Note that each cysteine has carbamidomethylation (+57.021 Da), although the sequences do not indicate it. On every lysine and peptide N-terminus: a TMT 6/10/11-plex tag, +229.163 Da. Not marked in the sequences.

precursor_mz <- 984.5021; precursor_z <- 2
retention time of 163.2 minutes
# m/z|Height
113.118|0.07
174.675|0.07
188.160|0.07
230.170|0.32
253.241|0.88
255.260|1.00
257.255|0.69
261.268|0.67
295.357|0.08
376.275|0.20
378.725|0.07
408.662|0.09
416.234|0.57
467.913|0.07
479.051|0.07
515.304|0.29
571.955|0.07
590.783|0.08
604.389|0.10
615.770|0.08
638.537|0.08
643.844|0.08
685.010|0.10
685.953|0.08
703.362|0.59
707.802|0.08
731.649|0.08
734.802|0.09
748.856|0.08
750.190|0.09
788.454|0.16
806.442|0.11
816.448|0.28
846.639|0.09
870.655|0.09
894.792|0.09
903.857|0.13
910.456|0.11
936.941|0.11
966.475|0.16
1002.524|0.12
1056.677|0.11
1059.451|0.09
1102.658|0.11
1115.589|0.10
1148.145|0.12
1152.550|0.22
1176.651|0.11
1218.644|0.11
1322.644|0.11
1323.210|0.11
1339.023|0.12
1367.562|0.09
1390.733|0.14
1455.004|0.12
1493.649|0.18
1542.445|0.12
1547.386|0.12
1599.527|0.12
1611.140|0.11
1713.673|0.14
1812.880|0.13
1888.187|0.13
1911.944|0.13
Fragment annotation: 376.275 y1; 604.389 y3; 806.442 y5; 966.475 y6; 1152.550 y7; 1322.644 y9; 416.234 b2; 515.304 b3; 703.362 b5; 816.448 b6; 1002.524 b7; 1493.649 b11; 788.454 a6; 230.170 whole tag
Assignment: ADVMGIWCSDEVK
P(correct): 0.99
Chemical formula: C80[13C]8H140N18[15N]2O26S2
Theoretical neutral mass: 1966.9898 Da
Precursor error: -0.1 ppm
Bonds covered: 10 of 12
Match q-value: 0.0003
Protein's organism: Mytilus galloprovincialis

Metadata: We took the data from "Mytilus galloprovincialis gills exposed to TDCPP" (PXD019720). Species of origin: Mytilus galloprovincialis. Conditions of this sample: run type: fraction series; material: gills; mixed conditions: control, solvent control (acetone) and TDCPP 10 µg/L at 7 and 28 days; extract: high pH reversed-phase peptide fraction; fraction: fraction 5. Proteolysis was carried out with trypsin. Tandem mass spectra were obtained on LTQ Orbitrap Elite.